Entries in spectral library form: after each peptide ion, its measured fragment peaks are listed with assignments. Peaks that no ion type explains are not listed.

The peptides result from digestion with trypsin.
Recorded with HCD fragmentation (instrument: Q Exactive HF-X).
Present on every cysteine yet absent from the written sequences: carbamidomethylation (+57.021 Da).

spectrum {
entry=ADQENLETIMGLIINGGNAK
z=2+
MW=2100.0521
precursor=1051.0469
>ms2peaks
101.073 = 124 (immonium Q)
147.115 = 92 (y1)
187.074 = 67 (b2)
218.153 = 75 (y2)
244.096 = 110 (DQ internal)
258.112 = 112 (QE internal)
315.134 = 171 (b3)
332.197 = 114 (y3)
357.180 = 81 (ENL internal)
372.156 = 96 (QEN internal)
444.177 = 127 (b4)
446.241 = 237 (y5)
541.194 = 156 (b5-NH3)
558.221 = 170 (b5)
560.286 = 509 (y6)
654.280 = 211 (b6-NH3)
671.308 = 317 (b6)
673.371 = 502 (y7)
783.320 = 114 (b7-NH3)
786.458 = 373 (y8)
800.357 = 116 (b7)
883.389 = 105 (b8-H2O)
884.382 = 80 (b8-NH3)
899.536 = 141 (y9)
901.395 = 84 (b8)
956.565 = 729 (y10)
996.467 = 137 (b9-H2O)
1087.606 = 999 (y11)
1200.693 = 305 (y12)
1301.741 = 465 (y13)
1430.785 = 435 (y14)
1543.868 = 122 (y15)
1657.921 = 118 (y16)
}
Reliability: high, 99%